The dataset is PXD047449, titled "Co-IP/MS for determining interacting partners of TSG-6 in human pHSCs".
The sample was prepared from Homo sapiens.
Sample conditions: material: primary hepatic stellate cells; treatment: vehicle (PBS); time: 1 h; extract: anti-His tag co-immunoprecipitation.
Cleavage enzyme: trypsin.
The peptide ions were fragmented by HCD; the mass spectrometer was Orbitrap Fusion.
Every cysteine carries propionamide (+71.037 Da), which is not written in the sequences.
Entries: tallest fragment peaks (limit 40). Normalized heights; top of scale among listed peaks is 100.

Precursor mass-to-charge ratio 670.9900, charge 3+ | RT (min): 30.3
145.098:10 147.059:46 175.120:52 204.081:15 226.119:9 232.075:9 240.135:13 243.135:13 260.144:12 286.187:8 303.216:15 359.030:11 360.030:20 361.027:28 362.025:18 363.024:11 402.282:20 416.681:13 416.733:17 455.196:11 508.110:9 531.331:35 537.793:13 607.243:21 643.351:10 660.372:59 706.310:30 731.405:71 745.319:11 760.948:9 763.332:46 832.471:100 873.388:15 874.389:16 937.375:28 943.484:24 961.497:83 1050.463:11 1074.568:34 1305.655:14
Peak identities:
175.12 y1+ +R
303.22 y2+ +K
402.28 y3+ +V
531.33 y4+ +E
660.37 y5+ +E
731.41 y6+ +A
416.73 y7++ +T
961.50 y8+ +E
1074.57 y9+ +L
537.79 y9++
1305.66 y11+ +GC
607.24 b5+
706.31 b6+ +V
763.33 b7+ +G
937.38 b8+ +C
1050.46 b9+ +L
286.19 y2-NH3+
643.35 y5-NH3+
943.48 y8-H2O+
745.32 b7-H2O+
204.08 int GC-CO
232.08 int GC
243.14 int LE
Best hit: KM[Oxidation]EDSVGCLETAEEVKR [99%]
Mods: oxidation on M2 | Precursor mass error: +4.2 ppm | Bond coverage: 12 of 16 | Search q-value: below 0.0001 | Source protein: Myosin-9 (MYH9, P35579) | Residues: 1372-1388 | Organism: Homo sapiens | Measured neutral mass: 2009.948 Da | Residues whose order the peaks leave open: K1-S5